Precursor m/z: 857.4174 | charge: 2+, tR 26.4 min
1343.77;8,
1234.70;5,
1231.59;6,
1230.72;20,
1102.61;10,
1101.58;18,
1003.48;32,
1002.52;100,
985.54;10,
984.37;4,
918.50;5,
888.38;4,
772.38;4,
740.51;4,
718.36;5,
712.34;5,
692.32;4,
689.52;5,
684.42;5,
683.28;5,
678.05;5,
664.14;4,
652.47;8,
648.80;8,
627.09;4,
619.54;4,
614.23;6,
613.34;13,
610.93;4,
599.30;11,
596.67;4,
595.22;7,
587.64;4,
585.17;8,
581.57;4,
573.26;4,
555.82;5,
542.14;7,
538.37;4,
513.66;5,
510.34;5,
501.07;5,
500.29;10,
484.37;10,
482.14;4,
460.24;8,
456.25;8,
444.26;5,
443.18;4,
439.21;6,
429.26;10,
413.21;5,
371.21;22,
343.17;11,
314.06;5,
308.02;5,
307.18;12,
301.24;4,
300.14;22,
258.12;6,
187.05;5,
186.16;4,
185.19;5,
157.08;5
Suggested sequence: LADALEVPNSDEANQK, probability 0.90
Mods: none; Elemental formula: C71H116N20O29; Calculated mass: 1712.8217 Da; Mass error: -0.9 ppm; Share of listed intensity explained: 58%; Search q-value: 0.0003; Protein match: Chemotaxis protein CheA (Ccel_2027, B8I3N0); Position in protein: 613-628; Species: Ruminiclostridium cellulolyticum; Precursor neutral mass: 1712.820 Da
Ions assigned: b(2) = 185.19; y(2)-NH3 = 258.12; b(3) = 300.14; a(4) = 343.17; b(4) = 371.21; a(5) = 456.25; y(4) = 460.24; b(5) = 484.37; b(6) = 613.34; b(6) 13C = 614.23; a(7) = 684.42; b(7) = 712.34; y(8)-NH3 = 888.38; y(9)-NH3 = 985.54; y(9) = 1002.52; y(9) 13C = 1003.48; y(10) = 1101.58; y(10) 13C = 1102.61; y(11) = 1230.72; y(11) 13C = 1231.59; y(12) = 1343.77

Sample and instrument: A four-species synthetic wetland community (cellulolytic fermenter, sulfate reducer, hydrogenotrophic and acetoclastic methanogens) was grown on cellulose for 7 days, with or without daily sulfate addition, to study cross-feeding and the response to sulfate intrusion. Sample conditions: organism: Ruminiclostridium cellulolyticum + Desulfovibrio vulgaris + Methanospirillum hungatei + Methanosaeta concilii; strain: H10 + Hildenborough + JF-1 + GP6; material: cells (quad-culture cell pellet); medium: modified VM medium with 10 g/L cellulose. Proteins were subjected to digestion with trypsin. The instrument in this experiment was LTQ Orbitrap Elite; ions were fragmented by HCD. Expect fragment mass errors of up to 0.5 m/z.